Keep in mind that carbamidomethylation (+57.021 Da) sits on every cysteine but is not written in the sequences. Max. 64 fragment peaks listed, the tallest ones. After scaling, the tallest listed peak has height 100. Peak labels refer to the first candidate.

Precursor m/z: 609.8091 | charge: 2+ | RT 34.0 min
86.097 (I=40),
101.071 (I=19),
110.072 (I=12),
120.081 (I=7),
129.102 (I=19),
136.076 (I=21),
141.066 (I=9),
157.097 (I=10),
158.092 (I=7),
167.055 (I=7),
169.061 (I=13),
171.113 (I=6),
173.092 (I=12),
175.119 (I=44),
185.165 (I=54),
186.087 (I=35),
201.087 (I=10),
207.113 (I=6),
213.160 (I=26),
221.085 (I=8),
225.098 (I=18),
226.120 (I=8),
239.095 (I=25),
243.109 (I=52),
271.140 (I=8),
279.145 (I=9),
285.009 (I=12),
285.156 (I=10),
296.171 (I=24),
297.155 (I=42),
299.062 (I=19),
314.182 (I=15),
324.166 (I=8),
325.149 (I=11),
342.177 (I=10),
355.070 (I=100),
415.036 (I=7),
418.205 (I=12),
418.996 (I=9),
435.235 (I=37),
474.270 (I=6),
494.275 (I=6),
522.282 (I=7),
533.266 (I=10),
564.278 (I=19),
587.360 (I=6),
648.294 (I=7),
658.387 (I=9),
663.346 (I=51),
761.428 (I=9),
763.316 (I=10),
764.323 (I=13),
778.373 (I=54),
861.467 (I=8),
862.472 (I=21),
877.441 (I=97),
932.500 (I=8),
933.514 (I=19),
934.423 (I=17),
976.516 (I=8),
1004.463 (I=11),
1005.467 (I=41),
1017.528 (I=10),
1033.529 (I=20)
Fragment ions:
m/z 175.119: y1 +R
m/z 435.235: y3 +PY
m/z 564.278: y4 +E
m/z 663.346: y5 +V
m/z 778.373: y6 +D
m/z 877.441: y7 +V
m/z 976.516: y8 +V
m/z 1033.529: y9 +G
m/z 186.087: b2 +AN
m/z 243.109: b3 +G
m/z 342.177: b4 +V
m/z 418.205: y3-17
m/z 169.061: b2-17
m/z 225.098: b3-18
m/z 324.166: b4-18
m/z 325.149: b4-17
m/z 158.092: a2
m/z 314.182: a4
m/z 129.102: internal GV-28
m/z 157.097: internal GV
m/z 271.140: internal NGV
m/z 136.076: imm Y
Top hit: ANGVVDVEPYR (0.99)
Modifications: none
Chemical formula: C53H83N15O18
Calculated mass: 1217.6041 Da
Precursor error: -0.3 ppm
Matched intensity: 45%
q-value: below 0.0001
From protein: Phosphoserine aminotransferase (serC, Q0RUF0)
Protein positions: 330-340
Organism: Frankia alni
Residues whose order the peaks leave open: A1-N2, P9-Y10

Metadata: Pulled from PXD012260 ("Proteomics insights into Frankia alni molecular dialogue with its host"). The material is from Frankia alni ACN14a. The sample: strain: ACN14a. Digestion protease: trypsin. Instrument used: Q Exactive.